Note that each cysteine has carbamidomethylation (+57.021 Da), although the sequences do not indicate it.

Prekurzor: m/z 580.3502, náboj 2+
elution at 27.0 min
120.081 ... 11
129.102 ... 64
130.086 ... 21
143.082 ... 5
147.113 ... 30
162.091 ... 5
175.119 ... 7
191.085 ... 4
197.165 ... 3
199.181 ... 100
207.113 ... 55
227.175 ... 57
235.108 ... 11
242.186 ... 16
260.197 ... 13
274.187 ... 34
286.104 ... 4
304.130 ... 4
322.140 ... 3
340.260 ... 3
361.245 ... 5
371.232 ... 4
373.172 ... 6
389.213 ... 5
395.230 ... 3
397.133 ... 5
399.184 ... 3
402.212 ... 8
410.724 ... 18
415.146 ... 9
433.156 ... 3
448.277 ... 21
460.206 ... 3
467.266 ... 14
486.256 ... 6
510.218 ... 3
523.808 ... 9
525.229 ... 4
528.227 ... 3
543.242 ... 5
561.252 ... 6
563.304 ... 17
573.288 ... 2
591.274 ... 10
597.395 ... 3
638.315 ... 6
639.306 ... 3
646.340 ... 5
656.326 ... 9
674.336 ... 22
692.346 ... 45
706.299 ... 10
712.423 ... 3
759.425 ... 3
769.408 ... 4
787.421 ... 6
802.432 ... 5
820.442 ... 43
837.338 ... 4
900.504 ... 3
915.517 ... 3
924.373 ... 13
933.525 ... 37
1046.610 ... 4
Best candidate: LLLKEDSTLK 99%
Modified residues: none
Molecular formula: C52H94N12O17
Precursor error: -0.1 ppm
Share of listed intensity explained: 69%
Bond coverage: 9 of 9
Residues the ladder does not order: none
Interpreted peaks:
m/z 147.113: y1
m/z 260.197: y2
m/z 361.245: y3
m/z 448.277: y4
m/z 563.304: y5
m/z 692.346: y6
m/z 820.442: y7
m/z 410.724: y7++
m/z 933.525: y8
m/z 467.266: y8++
m/z 1046.610: y9
m/z 523.808: y9++
m/z 227.175: b2
m/z 340.260: b3
m/z 597.395: b5
m/z 712.423: b6
m/z 900.504: b8
m/z 129.102: y1-H2O
m/z 130.086: y1-NH3
m/z 242.186: y2-H2O
m/z 674.336: y6-H2O
m/z 802.432: y7-H2O
m/z 402.212: y7-NH3++
m/z 915.517: y8-H2O
m/z 199.181: a2
m/z 371.232: int(LKE)
m/z 373.172: int(KED)
m/z 433.156: int(EDST)
m/z 460.206: int(KEDS)
m/z 486.256: int(LKED)

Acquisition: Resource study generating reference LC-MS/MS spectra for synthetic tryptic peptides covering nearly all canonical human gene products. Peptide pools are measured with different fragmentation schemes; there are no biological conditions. Sample details: run type: standard. Fragmentation type: HCD. The sample consists of synthetic peptides.